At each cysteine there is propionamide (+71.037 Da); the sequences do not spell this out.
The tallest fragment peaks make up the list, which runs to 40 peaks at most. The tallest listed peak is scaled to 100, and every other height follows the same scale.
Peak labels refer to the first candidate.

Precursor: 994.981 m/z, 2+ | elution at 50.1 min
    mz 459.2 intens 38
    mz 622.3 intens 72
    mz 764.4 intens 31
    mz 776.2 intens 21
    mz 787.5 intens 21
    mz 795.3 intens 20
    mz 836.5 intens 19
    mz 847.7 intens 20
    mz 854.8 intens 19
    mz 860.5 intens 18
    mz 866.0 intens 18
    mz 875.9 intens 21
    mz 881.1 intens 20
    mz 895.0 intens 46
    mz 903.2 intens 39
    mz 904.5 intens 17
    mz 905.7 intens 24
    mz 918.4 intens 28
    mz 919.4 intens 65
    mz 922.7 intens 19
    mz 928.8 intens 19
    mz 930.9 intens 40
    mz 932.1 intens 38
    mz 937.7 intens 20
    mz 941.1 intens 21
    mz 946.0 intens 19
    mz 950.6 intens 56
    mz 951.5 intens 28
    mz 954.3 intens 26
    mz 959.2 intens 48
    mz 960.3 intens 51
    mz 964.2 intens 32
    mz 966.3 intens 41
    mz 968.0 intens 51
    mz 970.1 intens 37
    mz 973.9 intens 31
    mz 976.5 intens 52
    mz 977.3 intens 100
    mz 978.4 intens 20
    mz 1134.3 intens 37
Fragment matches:
* 919.4 = y8
* 1134.3 = y11
* 895.0 = y16++
* 836.5 = y15-H2O++
Putative peptide: LSVACFYGGTPYGGQIER (confidence 60%) or none of these (confidence 40%)
Precursor neutral mass: 1987.947 Da

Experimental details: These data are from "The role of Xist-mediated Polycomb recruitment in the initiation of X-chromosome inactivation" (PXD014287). In terms of species, the sample is from Mus musculus. Sample details: strain: male embryonic stem cells, Xist-TetOP; material: differentiating embryonic stem cells; treatment: doxycycline (Xist induction); dose: 1.5 µg/ml; time: day 3 of differentiation; medium: LIF withdrawal differentiation medium (DMEM, 10% FBS); extract: Xist ChIRP pull-down, SDS-PAGE separated. Proteins were digested with trypsin. Instrument: LTQ Orbitrap Velos. MS2 resolution: low (0.5 m/z tolerance).